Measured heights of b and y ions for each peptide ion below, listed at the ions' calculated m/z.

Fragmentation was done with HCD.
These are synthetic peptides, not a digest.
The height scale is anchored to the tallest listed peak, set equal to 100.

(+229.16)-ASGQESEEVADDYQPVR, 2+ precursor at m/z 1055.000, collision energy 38
175.119 27.0 (y1)
301.207 33.0 (b1)
371.240 24.0 (y3)
388.239 17.0 (b2)
445.261 11.0 (b3)
499.299 5.0 (y4)
573.319 18.0 (b4)
662.362 100.0 (y5)
702.362 26.0 (b5)
777.389 47.0 (y6)
789.394 12.0 (b6)
892.416 6.0 (y7)
918.437 19.0 (b7)
963.453 9.0 (y8)
1047.479 28.0 (b8)
1062.521 11.0 (y9)
1146.548 11.0 (b9)
1191.564 8.0 (y10)
1217.585 5.0 (b10)
1320.607 4.0 (y11)
1332.612 10.0 (b11)
1407.639 11.0 (y12)
1447.639 13.0 (b12)
1536.681 4.0 (y13)
1721.761 4.0 (y15)
1808.793 2.0 (y16)

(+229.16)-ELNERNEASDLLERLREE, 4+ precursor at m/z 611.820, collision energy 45
148.060 3.0 (y1)
351.698 10.0 (y5 2+)
359.213 30.0 (b1)
433.204 7.0 (y3)
436.245 7.0 (b5 2+)
472.297 16.0 (b2)
472.762 2.0 (y7 2+)
493.267 8.0 (b6 2+)
529.304 39.0 (y8 2+)
546.288 12.0 (y4)
557.788 20.0 (b7 2+)
577.299 2.0 (y14 3+)
586.340 20.0 (b3)
586.817 2.0 (y9 2+)
593.307 9.0 (b8 2+)
630.333 5.0 (y10 2+)
633.664 2.0 (b14 3+)
636.823 7.0 (b9 2+)
665.852 8.0 (y11 2+)
671.359 3.0 (b15 3+)
694.336 100.0 (b10 2+)
696.022 2.0 (y17 3+)
702.389 2.0 (y5)
715.382 12.0 (b4)
723.392 3.0 (b16 3+)
730.373 5.0 (y12 2+)
750.878 5.0 (b11 2+)
787.394 5.0 (y13 2+)
807.420 2.0 (b12 2+)

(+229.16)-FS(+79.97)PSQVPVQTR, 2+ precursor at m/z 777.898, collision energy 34
175.119 32.0 (y1)
276.167 7.0 (y2)
377.239 36.0 (b1)
404.225 6.0 (y3)
503.294 3.0 (y4)
544.237 10.0 (b2)
600.346 47.0 (y5)
699.415 13.0 (y6)
827.473 6.0 (y7)
856.380 4.0 (b5)
914.505 7.0 (y8)
955.449 10.0 (b6)
1011.558 100.0 (y9)

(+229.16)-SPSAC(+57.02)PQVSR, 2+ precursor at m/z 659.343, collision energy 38
175.119 34.0 (y1)
262.151 8.0 (y2)
317.202 100.0 (b1)
361.219 4.0 (y3)
489.278 1.0 (y4)
501.245 5.0 (y9 2+)
501.287 4.0 (b3)
572.324 22.0 (b4)
586.331 20.0 (y5)
732.355 57.0 (b5)
746.361 7.0 (y6)
817.398 7.0 (y7)
904.431 7.0 (y8)
957.466 12.0 (b7)
1001.483 65.0 (y9)
1056.535 4.0 (b8)
1143.567 6.0 (b9)

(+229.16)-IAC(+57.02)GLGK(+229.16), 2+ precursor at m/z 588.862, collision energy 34
343.254 70.0 (b1)
376.276 17.0 (y1)
414.291 38.0 (b2)
433.297 38.0 (y2)
546.381 10.0 (y3)
574.322 22.0 (b3)
603.403 35.0 (y4)
631.344 11.0 (b4)
744.428 21.0 (b5)
763.433 43.0 (y5)
801.449 7.0 (b6)
834.471 100.0 (y6)